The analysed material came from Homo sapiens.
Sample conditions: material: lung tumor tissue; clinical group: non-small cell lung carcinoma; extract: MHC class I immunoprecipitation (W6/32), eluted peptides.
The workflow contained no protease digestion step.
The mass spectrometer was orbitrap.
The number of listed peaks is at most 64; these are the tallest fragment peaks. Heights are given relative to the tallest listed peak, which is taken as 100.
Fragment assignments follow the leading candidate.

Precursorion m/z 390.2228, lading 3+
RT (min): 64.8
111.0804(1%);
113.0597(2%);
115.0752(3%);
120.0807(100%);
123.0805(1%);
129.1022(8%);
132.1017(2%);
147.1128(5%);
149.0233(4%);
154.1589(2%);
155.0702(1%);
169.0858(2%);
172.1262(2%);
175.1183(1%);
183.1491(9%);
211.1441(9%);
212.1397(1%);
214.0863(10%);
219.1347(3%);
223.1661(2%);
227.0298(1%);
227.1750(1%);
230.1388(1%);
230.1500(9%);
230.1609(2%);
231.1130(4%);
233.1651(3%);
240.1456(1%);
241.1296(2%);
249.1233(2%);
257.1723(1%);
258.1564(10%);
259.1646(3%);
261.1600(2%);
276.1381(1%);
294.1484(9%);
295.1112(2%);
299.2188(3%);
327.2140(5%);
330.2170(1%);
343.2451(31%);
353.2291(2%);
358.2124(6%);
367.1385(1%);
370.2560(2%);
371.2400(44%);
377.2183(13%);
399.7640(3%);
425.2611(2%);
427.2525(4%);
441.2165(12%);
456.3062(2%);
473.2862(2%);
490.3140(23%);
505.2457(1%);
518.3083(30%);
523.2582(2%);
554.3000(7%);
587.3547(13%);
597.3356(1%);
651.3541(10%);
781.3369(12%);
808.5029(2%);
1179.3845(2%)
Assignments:
147.1128 → y1
294.1484 → y2
441.2165 → y3
554.3000 → y4
651.3541 → y5
258.1564 → b2
371.2400 → b3
518.3083 → b4
129.1022 → y1-H2O
230.1500 → y2-CH4SO
276.1381 → y2-H2O
377.2183 → y3-CH4SO
587.3547 → y5-CH4SO
240.1456 → b2-H2O
241.1296 → b2-NH3
353.2291 → b3-H2O
230.1609 → a2
343.2451 → a3
490.3140 → a4
183.1491 → int(PL-CO)
211.1441 → int(PL)
233.1651 → int(IF-CO)
261.1600 → int(IF)
295.1112 → int(FM[Oxidation])
358.2124 → int(IFP)
505.2457 → int(PLFM[Oxidation])
120.0807 → immonium F
Rank 1: RTIFPLFM[Oxidation]K
Chance of being right: 0.99
Chemical formula: C56H89N13O12S
Mass error: -0.7 ppm
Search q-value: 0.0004
Protein: Beta-catenin-like protein 1 (CTNNBL1, Q8WYA6)
Organism: Homo sapiens